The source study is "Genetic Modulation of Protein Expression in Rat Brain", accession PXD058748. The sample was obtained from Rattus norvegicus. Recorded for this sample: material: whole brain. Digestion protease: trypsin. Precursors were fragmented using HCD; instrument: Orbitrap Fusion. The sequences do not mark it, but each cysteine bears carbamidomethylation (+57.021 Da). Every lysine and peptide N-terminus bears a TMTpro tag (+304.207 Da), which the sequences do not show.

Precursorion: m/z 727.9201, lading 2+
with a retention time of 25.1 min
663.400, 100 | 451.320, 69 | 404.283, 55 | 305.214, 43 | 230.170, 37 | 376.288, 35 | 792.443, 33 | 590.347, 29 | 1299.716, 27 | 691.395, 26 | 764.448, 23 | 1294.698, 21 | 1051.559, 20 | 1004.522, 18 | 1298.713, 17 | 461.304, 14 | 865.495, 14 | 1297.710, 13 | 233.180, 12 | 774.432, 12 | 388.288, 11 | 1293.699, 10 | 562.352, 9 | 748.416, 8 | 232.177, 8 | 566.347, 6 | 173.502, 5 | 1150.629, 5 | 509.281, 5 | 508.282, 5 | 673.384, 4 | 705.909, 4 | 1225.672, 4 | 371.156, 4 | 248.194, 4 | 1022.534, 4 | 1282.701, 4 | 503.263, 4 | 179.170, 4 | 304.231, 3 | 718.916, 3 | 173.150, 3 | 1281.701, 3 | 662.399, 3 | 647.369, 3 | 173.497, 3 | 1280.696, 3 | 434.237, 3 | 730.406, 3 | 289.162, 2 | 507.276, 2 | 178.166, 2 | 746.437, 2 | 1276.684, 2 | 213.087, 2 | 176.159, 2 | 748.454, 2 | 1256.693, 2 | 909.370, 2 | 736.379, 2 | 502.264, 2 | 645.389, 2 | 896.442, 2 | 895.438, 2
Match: VGETTPDK 99%
Bond coverage: 7 of 7; Precursor neutral mass: 1453.826 Da; Order not shown by the fragments: none
Interpreted peaks:
- y3+, 663.400
- y1+, 451.320
- b1+, 404.283
- whole tag, 305.214
- a1+, 376.288
- b5+, 792.443
- b3+, 590.347
- b4+, 691.395
- y4+, 764.448
- y7+, 1051.559
- b7+, 1004.522
- b2+, 461.304
- y5+, 865.495
- b5-H2O+, 774.432
- a3+, 562.352
- y2+, 566.347
- b4-H2O+, 673.384
- prec-H2O++, 718.916
- y4-H2O+, 746.437
- PD internal, 213.087
- y3-H2O+, 645.389